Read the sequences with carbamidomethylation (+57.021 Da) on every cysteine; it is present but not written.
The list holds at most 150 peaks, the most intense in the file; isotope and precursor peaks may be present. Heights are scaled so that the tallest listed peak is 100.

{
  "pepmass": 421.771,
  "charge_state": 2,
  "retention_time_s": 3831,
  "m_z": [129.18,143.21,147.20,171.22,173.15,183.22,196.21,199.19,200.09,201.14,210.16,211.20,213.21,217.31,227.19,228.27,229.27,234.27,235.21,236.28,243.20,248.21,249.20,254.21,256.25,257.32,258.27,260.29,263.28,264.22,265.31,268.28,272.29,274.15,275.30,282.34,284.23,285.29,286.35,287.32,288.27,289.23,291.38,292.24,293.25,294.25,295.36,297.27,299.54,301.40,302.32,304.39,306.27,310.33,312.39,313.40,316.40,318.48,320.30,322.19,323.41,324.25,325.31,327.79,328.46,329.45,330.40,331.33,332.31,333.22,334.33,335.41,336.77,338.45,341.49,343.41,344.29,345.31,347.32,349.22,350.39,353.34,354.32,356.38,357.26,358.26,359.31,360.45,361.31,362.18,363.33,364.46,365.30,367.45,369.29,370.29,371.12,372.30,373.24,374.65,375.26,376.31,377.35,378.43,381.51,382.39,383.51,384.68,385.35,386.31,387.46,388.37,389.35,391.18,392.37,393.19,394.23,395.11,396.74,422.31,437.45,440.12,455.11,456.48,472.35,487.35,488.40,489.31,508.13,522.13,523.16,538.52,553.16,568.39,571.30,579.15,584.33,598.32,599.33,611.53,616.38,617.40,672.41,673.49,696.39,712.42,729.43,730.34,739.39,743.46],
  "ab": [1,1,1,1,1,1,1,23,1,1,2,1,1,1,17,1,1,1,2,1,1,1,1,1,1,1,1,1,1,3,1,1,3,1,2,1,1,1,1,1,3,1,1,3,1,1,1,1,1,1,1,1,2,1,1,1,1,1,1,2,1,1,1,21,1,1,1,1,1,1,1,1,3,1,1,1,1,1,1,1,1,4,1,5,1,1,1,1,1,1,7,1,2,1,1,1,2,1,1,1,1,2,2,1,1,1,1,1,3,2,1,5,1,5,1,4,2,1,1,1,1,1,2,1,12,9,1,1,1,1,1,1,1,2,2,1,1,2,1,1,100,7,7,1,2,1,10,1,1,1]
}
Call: LLEVLQK
Chance of being right: 99%
Elemental formula: C39H71N9O11; Intensity explained: 51%; Backbone bonds with an ion: 6 of 6; Precursor neutral mass: 841.527 Da; Residues whose order the peaks leave open: none
Peak identities:
199.19 → a2
227.19 → b2
275.30 → y2
365.30 → y6²⁺
388.37 → y3
389.35 → y3 isotope
487.35 → y4
488.40 → y4 isotope
616.38 → y5
617.40 → y5 isotope
696.39 → b6
729.43 → y6
730.34 → y6 isotope

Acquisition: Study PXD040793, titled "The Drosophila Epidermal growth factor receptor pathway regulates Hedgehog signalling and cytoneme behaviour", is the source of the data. Biological source: Drosophila melanogaster. The study asks how the EGFR pathway regulates Hedgehog signalling and cytoneme behaviour in Drosophila epithelia, with a focus on the Hh co-receptor Ihog. To find Ihog-binding proteins, larvae expressing Ihog-RFP or RFP alone were lysed, the tagged proteins were pulled down with RFP-Trap beads, and the co-precipitated proteins were identified by LC-MS/MS. Conditions of this sample: material: whole larvae; genotype: act-Gal4, Gal80ts > UAS-Ihog-RFP; treatment: RFP-Trap pull-down of Ihog-RFP; time: 18 h transgene expression; extract: RFP-Trap immunoprecipitate. The digestion used trypsin. Fragmentation was carried out by CID, with LTQ Orbitrap Velos as the instrument. Fragment masses are of low resolution, good to about 0.5 m/z.